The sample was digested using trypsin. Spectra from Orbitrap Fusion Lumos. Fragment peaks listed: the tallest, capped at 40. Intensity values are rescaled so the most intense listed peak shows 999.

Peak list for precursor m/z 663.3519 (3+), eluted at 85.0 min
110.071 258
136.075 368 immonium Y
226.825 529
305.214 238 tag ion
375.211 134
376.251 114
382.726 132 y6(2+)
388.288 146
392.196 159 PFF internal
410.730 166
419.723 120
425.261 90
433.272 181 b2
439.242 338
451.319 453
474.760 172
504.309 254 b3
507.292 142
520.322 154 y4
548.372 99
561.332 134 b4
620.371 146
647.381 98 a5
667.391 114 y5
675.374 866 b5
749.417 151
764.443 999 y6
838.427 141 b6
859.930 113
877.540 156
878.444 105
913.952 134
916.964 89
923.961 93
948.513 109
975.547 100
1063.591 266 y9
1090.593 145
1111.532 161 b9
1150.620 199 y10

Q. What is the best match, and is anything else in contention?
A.
* [TMTpro]-GAAGNYSGEIPFFVVR, probable